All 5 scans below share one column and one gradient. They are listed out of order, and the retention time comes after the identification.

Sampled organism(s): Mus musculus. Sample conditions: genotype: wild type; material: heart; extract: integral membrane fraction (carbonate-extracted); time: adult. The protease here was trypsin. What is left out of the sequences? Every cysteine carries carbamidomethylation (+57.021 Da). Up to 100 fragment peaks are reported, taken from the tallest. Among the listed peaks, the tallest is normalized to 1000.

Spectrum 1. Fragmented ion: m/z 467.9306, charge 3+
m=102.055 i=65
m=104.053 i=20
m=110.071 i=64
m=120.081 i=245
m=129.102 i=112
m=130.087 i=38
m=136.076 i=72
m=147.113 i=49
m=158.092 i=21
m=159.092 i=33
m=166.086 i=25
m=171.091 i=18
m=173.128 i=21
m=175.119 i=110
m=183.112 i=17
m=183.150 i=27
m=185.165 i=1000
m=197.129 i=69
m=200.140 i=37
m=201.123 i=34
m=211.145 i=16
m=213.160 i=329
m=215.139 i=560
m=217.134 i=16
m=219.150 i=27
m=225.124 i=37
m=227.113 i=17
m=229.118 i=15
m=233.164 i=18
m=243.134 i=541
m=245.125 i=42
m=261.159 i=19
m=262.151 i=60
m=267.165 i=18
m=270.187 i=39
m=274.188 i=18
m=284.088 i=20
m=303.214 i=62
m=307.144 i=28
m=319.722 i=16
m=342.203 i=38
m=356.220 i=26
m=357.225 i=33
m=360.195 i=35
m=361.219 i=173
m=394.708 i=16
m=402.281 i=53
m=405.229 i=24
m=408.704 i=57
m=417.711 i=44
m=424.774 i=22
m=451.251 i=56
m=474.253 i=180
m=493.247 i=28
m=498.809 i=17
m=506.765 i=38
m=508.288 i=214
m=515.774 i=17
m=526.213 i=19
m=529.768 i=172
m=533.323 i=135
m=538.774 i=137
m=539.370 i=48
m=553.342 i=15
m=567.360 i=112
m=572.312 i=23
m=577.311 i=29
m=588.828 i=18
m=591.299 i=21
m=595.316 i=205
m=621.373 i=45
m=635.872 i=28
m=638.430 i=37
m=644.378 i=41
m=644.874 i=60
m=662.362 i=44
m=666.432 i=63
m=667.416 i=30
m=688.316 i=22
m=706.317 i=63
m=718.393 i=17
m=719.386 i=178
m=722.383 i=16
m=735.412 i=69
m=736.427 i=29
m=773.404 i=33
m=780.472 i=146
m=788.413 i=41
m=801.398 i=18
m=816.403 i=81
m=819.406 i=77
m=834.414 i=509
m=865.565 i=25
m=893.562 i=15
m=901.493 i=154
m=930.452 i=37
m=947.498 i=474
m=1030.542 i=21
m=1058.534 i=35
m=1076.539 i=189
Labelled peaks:
147.113	y1
303.214	y2
402.281	y3
533.323	y4
267.165	y4^2
662.362	y5
719.386	y6
360.195	y6^2
834.414	y7
417.711	y7^2
947.498	y8
474.253	y8^2
1076.539	y9
538.774	y9^2
595.316	y10^2
213.160	b2
129.102	y1-18
130.087	y1-17
816.403	y7-18
408.704	y7-18^2
1058.534	y9-18
529.768	y9-18^2
185.165	a2
201.123	int LS(fo)-28
215.139	int LE-28
225.124	int LE-18
229.118	int LS(fo)
243.134	int LE
342.203	int VLE
356.220	int LEL
102.055	immonium E
104.053	immonium M
Possible peptides: {"LVLELS(fo)GEMVRK": 0.90}
Retention time: 95.7 min

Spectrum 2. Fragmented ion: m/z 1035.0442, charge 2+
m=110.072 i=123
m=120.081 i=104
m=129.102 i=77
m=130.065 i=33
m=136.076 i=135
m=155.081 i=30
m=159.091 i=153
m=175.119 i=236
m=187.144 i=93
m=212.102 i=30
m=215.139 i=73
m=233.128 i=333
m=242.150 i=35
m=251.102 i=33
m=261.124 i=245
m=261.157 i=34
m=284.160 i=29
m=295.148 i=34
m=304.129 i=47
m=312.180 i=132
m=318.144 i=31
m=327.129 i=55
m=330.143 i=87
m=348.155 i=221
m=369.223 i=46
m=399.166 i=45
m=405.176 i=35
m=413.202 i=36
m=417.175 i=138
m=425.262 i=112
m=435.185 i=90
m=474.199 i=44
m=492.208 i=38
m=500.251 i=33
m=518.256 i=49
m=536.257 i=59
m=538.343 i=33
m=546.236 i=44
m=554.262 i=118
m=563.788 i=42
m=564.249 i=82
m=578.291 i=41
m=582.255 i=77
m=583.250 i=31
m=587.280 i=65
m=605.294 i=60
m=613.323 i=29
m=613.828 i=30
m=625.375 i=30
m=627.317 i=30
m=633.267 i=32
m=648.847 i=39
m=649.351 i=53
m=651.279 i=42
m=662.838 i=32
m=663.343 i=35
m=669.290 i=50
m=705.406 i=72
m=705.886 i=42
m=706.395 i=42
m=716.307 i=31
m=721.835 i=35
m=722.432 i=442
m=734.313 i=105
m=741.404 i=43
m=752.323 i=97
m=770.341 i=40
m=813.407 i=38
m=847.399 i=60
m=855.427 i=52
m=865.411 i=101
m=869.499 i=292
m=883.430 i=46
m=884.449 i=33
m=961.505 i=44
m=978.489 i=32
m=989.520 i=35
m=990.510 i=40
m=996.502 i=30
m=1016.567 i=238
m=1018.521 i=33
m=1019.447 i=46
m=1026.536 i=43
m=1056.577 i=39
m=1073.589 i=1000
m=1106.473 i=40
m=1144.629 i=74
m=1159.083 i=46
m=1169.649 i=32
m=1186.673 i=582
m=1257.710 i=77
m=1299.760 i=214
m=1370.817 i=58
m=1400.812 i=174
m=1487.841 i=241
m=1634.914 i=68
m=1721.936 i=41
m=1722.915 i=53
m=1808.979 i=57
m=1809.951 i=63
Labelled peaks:
175.119	y1
312.180	y2
425.262	y3
538.343	y4
625.375	y5
722.432	y6
869.499	y7
1016.567	y8
1073.589	y9
1186.673	y10
1299.760	y11
1400.812	y12
1487.841	y13
1634.914	y14
1721.936	y15
1808.979	y16
261.124	b2
348.155	b3
435.185	b4
582.255	b5
669.290	b6
770.341	b7
883.430	b8
996.502	b9
295.148	y2-17
705.406	y6-17
1056.577	y9-17
1169.649	y10-17
330.143	b3-18
417.175	b4-18
564.249	b5-18
651.279	b6-18
752.323	b7-18
865.411	b8-18
978.489	b9-18
233.128	a2
554.262	a5
855.427	a8
1026.536	precursor-17^2
187.144	int TL-28
215.139	int TL
251.102	int YS
110.072	immonium H
120.081	immonium F
136.076	immonium Y
Possible peptides: {"PYSSFSTLLGFFPSIIHR": 0.99}
Retention time: 141.6 min

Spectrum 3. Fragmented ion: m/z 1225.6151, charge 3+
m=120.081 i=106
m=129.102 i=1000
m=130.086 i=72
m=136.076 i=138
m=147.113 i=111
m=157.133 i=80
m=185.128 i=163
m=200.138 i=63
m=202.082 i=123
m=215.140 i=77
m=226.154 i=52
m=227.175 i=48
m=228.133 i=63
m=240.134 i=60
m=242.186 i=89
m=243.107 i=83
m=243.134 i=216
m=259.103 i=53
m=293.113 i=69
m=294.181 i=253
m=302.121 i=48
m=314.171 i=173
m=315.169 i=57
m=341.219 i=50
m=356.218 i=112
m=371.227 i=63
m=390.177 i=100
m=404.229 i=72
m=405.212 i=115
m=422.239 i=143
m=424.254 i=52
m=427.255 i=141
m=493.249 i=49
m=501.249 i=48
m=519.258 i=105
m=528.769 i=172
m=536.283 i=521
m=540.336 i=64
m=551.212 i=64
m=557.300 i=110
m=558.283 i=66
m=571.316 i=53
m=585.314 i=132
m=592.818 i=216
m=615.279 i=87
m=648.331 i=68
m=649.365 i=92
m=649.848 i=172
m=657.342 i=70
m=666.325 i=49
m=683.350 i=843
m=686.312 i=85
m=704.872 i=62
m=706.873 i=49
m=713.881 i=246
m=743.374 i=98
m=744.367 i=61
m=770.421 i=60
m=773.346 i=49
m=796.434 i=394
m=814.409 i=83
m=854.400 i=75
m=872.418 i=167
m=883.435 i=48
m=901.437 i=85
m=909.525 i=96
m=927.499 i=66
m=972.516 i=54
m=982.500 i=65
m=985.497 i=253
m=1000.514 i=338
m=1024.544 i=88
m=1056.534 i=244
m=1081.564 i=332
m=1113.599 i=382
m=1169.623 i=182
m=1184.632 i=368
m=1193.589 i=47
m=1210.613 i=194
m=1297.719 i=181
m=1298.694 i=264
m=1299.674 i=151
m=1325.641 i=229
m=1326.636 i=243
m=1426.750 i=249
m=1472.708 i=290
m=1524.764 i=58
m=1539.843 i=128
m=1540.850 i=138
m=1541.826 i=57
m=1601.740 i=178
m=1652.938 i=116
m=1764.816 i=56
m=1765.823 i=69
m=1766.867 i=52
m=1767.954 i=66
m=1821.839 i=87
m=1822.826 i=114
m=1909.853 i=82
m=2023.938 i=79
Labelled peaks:
147.113	y1
294.181	y2
422.239	y3
536.283	y4
683.350	y5
796.434	y6
909.525	y7
1024.544	y8
1081.564	y9
1210.613	y10
1325.641	y11
1472.708	y12
1601.740	y13
1764.816	y14
1821.839	y15
226.154	b2
424.254	b4
571.316	b5
743.374	b7
814.409	b8
901.437	b9
1000.514	b10
1113.599	b11
557.300	b11^2
1184.632	b12
592.818	b12^2
1297.719	b13
649.365	b13^2
1426.750	b14
713.881	b14^2
1539.843	b15
770.421	b15^2
1652.938	b16
927.499	b18^2
129.102	y1-18
130.086	y1-17
404.229	y3-18
405.212	y3-17
519.258	y4-17
666.325	y5-17
1193.589	y10-17
883.435	b9-18
982.500	b10-18
704.872	b14-18^2
972.516	a10
157.133	int IA-28
185.128	int IA
200.138	int LN-28
202.082	int NS
215.140	int LE-28
227.175	int LL
228.133	int LN
243.107	int NQ
243.134	int LE
259.103	int NSG
293.113	int YE
314.171	int ALE
315.169	int LNS
341.219	int LLN
356.218	int LEL
371.227	int ASVI
390.177	int FNQ
427.255	int IALE
615.279	int PPTFGD
120.081	immonium F
136.076	immonium Y
1326.636	y11 isotope
1540.850	b15 isotope
1765.823	y14 isotope
Possible peptides: {"KPPTFGDASVIALELLNSGYEFDEGS(fo)IIFNQFK": 0.90}
Retention time: 145.9 min

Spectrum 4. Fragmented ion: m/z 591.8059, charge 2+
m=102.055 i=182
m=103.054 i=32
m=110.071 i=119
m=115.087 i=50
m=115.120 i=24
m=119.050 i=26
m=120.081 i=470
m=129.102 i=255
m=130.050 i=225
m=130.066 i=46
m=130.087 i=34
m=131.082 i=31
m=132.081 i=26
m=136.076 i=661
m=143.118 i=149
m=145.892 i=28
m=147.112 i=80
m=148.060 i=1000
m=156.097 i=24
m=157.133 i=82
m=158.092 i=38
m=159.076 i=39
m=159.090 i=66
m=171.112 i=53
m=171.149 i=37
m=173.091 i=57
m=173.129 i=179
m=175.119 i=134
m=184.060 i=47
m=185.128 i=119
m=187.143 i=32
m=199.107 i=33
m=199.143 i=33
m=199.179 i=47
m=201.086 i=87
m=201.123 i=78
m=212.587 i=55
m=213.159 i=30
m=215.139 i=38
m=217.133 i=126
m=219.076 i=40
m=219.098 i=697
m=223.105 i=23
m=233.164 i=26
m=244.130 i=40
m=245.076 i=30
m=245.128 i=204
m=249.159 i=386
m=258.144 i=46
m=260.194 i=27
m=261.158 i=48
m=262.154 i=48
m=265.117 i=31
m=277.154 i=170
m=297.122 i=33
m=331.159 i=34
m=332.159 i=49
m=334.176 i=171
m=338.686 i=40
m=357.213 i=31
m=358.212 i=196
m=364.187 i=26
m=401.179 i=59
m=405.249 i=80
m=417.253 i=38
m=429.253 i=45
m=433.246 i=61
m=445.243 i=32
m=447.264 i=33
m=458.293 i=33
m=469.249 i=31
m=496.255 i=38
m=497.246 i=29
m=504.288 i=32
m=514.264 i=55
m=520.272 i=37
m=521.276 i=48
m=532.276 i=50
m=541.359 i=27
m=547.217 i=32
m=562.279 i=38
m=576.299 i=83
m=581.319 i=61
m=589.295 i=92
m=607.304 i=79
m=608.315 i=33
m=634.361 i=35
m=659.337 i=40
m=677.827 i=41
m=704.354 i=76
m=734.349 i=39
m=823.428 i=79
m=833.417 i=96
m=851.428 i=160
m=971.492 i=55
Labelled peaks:
148.060	y1
219.098	y2
576.299	y5
277.154	b2
334.176	b3
433.246	b4
520.272	b5
607.304	b6
704.354	b7
851.428	b8
130.050	y1-18
201.086	y2-18
589.295	b6-18
833.417	b8-18
249.159	a2
405.249	a4
823.428	a8
143.118	int LG-28
157.133	int LA-28
171.112	int LG
185.128	int LA
217.133	int PF-28
233.164	int FL-28
244.130	int GVS
245.128	int PF
261.158	int FL
331.159	int GVSS
332.159	int SPF
357.213	int LGVS
358.212	int PFL
445.243	int SPFL
102.055	immonium E
120.081	immonium F
136.076	immonium Y
Possible peptides: {"YLGVSSPFLAE": 0.99}
Retention time: 122.4 min

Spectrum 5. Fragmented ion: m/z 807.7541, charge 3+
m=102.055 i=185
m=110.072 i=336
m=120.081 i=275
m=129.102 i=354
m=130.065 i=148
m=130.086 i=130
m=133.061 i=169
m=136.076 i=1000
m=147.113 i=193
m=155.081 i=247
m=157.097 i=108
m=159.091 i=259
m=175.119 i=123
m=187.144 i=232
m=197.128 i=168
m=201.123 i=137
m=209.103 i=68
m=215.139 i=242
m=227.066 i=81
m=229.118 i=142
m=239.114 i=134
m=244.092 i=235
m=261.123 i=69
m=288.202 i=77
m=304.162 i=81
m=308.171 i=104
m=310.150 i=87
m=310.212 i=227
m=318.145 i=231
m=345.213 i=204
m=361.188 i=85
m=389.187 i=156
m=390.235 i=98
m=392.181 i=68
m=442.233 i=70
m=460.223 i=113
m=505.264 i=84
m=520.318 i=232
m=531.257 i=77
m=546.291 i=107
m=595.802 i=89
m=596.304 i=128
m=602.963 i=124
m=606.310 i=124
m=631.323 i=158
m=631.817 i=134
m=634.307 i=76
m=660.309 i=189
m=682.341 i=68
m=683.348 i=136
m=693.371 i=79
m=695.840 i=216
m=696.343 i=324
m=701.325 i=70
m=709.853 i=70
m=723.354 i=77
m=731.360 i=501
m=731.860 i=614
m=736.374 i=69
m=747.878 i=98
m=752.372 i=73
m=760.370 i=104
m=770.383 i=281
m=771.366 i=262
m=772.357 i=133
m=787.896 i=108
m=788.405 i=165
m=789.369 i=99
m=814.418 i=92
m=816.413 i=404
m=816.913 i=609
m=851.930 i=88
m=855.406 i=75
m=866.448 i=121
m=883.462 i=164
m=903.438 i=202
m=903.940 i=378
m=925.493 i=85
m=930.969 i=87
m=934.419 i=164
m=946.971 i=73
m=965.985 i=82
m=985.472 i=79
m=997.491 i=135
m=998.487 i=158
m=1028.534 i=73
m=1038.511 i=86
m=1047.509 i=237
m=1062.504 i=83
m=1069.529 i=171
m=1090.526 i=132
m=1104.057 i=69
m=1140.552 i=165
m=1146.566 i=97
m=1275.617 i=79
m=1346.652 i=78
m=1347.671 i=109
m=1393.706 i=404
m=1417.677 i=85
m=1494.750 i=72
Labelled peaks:
175.119	y1
304.162	y2
546.291	y4
683.348	y5
770.383	y6
883.462	y7
442.233	y7^2
998.487	y8
1069.529	y9
1140.552	y10
1393.706	y13
1494.750	y14
747.878	y14^2
816.413	y15^2
851.930	y16^2
965.985	y18^2
1047.509	y19^2
1104.057	y20^2
736.374	y20^3
215.139	b2
606.310	b5
1028.534	b9
752.372	y6-18
866.448	y7-17
1038.511	y19-18^2
197.128	b2-18
310.212	b3-18
187.144	a2
310.150	int AHT
392.181	int LYD
505.264	int LYDI
102.055	immonium E
110.072	immonium H
136.076	immonium Y
816.913	y15^2 isotope
Possible peptides: {"LTLYDIAHTPGVAADLSHIET(fo)R": 0.90}
Retention time: 127.5 min